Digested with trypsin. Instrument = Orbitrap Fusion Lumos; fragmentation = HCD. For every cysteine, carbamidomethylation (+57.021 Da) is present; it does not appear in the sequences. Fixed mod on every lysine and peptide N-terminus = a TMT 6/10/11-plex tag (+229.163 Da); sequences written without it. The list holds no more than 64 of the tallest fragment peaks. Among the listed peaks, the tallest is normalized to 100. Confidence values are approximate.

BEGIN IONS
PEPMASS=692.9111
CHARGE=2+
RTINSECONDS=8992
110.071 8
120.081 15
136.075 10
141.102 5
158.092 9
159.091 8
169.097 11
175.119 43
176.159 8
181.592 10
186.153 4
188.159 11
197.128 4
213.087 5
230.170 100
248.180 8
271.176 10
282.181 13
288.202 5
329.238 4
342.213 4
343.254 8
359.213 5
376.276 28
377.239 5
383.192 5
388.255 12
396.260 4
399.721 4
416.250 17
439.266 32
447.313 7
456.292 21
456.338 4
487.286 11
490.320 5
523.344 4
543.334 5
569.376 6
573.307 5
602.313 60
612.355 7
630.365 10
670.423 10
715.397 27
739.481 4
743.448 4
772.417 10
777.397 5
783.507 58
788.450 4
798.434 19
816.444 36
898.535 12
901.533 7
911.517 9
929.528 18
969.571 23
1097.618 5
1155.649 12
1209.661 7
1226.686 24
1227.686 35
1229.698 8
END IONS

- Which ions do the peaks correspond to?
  {"int. PA-CO": 141.10, "y1-NH3": 158.09, "W immonium": 159.09, "int. PA": 169.10, "y1": 175.12, "tag ion": 230.17, "y2-NH3": 271.18, "int. LPA": 282.18, "y2": 288.20, "y3-NH3": 342.21, "a1": 388.26, "b1": 416.25, "y4-NH3": 439.27, "y4": 456.29, "b2": 487.29, "y5": 569.38, "b3": 602.31, "y6": 670.42, "b4": 715.40, "y7": 783.51, "a5": 788.45, "b5-H2O": 798.43, "b5": 816.44, "y8": 898.54, "a6": 901.53, "b6-H2O": 911.52, "b6": 929.53, "y9": 969.57, "b8": 1097.62}

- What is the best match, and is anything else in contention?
  WADITLPALR (prob. 99%)

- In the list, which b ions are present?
  b1, b2, b3, b4, b5, b6 and b8.

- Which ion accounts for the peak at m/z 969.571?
  m/z 969.571 is labelled y9, which refers to the last 9 residues (ADITLPALR), charge 1+.